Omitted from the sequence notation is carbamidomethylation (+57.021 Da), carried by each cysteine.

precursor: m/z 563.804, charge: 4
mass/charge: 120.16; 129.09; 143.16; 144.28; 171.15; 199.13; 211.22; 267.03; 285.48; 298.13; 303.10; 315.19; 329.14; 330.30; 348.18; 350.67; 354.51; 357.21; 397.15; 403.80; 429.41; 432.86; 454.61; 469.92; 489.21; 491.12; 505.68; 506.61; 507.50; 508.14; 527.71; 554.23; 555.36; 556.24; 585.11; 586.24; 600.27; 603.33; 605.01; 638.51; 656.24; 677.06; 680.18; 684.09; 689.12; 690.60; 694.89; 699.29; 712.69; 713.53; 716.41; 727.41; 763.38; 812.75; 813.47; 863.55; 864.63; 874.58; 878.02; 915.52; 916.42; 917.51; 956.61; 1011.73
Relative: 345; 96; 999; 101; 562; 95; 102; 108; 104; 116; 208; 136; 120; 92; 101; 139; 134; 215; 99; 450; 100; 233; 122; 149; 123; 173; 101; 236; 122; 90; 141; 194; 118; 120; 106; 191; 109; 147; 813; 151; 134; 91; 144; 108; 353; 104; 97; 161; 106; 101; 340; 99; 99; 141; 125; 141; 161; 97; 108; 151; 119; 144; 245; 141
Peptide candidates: {"GLDTLKVESTPTFFINGEKR": "99%"}
Mods: none | Calculated mass: 2251.1848 Da | Cleavages seen: 8 of 19 | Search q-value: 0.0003 | Observed mass: 2251.187 Da
Matched peaks: y(2) = 303.10, y(4) = 489.21, y(5) = 603.33, y(6) = 716.41, y(7) = 863.55, y(10)(2+) = 605.01, y(10)(3+) = 403.80, y(13)(2+) = 763.38, b(2) = 171.15, b(7) = 727.41, a(2) = 143.16, F immonium = 120.16

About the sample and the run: Taxonomy: Methylorubrum extorquens PA1. Conditions of this sample: strain: PA1; material: bacterial cells. The enzyme used for digestion was trypsin. The instrument was Orbitrap Fusion, and the fragmentation method was HCD. MS2 resolution: low (0.5 m/z tolerance).